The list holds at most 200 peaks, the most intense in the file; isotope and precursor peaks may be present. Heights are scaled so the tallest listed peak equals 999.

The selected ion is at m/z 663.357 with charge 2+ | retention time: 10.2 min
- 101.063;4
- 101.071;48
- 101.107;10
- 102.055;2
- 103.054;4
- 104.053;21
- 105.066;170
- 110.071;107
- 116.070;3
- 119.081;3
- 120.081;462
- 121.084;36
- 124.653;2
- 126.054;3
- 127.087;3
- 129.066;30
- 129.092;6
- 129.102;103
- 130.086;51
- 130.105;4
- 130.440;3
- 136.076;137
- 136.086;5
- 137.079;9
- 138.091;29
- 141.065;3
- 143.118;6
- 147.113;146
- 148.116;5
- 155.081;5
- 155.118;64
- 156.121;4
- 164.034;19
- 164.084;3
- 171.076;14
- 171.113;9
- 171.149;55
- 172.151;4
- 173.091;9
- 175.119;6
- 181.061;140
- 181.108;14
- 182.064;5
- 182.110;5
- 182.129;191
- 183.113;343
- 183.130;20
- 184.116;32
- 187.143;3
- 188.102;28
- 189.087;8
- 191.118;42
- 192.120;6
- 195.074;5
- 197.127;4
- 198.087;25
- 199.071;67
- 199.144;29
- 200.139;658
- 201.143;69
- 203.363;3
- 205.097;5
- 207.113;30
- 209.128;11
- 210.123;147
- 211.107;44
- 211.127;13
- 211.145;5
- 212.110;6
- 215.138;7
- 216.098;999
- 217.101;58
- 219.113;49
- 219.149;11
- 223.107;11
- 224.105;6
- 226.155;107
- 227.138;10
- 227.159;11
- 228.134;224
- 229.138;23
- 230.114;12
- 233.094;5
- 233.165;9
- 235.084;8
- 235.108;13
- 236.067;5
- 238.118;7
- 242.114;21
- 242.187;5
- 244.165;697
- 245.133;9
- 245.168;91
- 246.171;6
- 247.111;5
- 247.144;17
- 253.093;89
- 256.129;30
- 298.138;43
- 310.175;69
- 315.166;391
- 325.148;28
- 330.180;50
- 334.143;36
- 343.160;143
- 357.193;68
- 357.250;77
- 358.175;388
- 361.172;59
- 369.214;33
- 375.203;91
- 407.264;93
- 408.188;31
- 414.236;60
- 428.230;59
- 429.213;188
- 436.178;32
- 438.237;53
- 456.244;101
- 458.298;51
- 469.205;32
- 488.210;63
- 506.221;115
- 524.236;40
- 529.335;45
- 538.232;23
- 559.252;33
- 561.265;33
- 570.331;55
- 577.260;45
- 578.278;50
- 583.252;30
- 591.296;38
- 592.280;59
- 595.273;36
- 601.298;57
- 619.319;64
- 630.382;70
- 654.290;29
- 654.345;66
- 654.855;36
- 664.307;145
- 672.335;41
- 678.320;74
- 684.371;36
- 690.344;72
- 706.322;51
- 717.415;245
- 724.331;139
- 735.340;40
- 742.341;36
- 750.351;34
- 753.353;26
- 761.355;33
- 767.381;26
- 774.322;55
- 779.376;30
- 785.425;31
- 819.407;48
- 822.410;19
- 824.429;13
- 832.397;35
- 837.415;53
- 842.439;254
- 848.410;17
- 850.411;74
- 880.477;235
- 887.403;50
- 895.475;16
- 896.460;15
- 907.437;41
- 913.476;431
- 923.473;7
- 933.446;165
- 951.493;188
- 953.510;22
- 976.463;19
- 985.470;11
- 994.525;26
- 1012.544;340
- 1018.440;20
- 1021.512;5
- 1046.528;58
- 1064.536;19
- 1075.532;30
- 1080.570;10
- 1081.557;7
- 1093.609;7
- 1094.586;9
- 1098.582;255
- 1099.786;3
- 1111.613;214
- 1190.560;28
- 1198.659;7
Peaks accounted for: a1 (101.071); imm. K (101.107); imm. F (120.081); imm. F 13C (121.084); y1-H2O (129.102); y1-NH3 (130.086); y1-H2O 13C (130.105); imm. Y (136.076); imm. Y 13C (137.079); y1 (147.113); y1 13C (148.116); int. TA-H2O (155.081); int. ST-H2O (171.076); int. TA (173.091); int. TI-CO (187.143); int. ST (189.087); int. FA-CO (191.118); int. FA-CO 13C (192.120); int. TI-H2O (197.127); a2 (200.139); a2 13C (201.143); int. AY-CO (207.113); b2-H2O (210.123); b2-NH3 (211.107); b2-H2O 13C (211.127); int. IP (211.145); b2-NH3 13C (212.110); int. TI (215.138); int. FA (219.113); int. VF-CO (219.149); y2-H2O (226.155); y2-NH3 (227.138); y2-H2O 13C (227.159); b2 (228.134); b2 13C (229.138); int. AY (235.108); y2 (244.165); y2 13C (245.168); y2 13C2 (246.171); int. VF (247.144); b3-H2O (357.193); y3 (357.250); b3-NH3 (358.175); int. STAT (361.172); b3 (375.203); b4-H2O (428.230); b4-NH3 (429.213); y4 (458.298); int. FAYS (469.205); y5 (529.335); b5-H2O (591.296); b5-NH3 (592.280); y6 (630.382); b6-H2O (678.320); y7 (717.415); b7-H2O (779.376); b8-H2O (850.411); y8 (880.477); b10-H2O (1064.536); y10-H2O (1080.570); y10-NH3 (1081.557); y10 (1098.582)
Match: QVFAYSTATIPK
Certainty: 99%
Elemental formula: C62H96N14O18
Explained intensity: 42%
Bond coverage: 10 of 11
Observed mass: 1324.699 Da

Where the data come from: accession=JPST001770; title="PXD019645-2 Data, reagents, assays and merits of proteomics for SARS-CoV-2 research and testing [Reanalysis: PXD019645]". The protease used was trypsin. Instrument used: Orbitrap Fusion Lumos.